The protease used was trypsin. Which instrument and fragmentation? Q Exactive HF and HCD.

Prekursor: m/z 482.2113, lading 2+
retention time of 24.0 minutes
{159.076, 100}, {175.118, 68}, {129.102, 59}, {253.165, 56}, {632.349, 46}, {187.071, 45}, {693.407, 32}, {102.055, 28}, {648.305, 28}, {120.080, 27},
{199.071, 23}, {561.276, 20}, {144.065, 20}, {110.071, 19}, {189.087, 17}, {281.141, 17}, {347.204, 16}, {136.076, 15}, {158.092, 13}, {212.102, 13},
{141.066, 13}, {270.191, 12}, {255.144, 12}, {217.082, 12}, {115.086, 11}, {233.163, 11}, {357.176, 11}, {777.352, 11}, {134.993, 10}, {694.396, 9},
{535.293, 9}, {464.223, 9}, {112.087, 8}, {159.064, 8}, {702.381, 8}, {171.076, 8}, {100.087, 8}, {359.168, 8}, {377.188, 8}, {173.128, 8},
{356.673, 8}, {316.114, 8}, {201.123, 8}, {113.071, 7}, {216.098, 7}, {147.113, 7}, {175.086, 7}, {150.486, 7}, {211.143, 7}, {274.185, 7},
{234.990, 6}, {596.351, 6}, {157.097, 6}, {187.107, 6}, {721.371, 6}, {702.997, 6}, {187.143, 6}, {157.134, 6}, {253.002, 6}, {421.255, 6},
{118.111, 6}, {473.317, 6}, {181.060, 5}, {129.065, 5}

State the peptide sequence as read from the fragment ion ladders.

A precursor at m/z 482.2113 with charge 2+ means a neutral mass of 962.408 Da.

Reading from the C-terminal end, the y series starts at water plus a proton (19.018):
y1 175.118: +156.100 = R
y(n) 377.188: +202.070 = a gap, perhaps A + M, or D + S
y(n) 464.223: +87.035 = S
y(n) 561.276: +97.053 = P
y(n) 648.305: +87.029 = S
y(n) 777.352: +129.047 = E
What remains between the final y ion and the whole peptide (MH+)? 186.06 = a gap, perhaps W, or A + D, or E + G

b ions, from the N-terminus, starting at a proton (1.007):
b(n) 187.071: +186.064 = a gap, perhaps W, or A + D, or E + G
b(n) 316.114: +129.043 = E

That gives {186.064}ESPS{202.070}R; these steps do not settle the rest.

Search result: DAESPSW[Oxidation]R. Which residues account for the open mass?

186.064: DA, 186.064 by calculation
202.070: W[Oxidation], 202.074 by calculation
Peptide mass: 962.409 Da (calculated).

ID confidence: fairly high, 90%
Fragment ions:
- Imm-E, 102.055
- Imm-R-NH3, 112.087
- y1-NH3, 158.092
- a2, 159.076
- y1, 175.118
- b2, 187.071
- y4²⁺, 281.141
- b3, 316.114
- y2, 377.188
- y3, 464.223
- y4, 561.276
- y5, 648.305
- y6, 777.352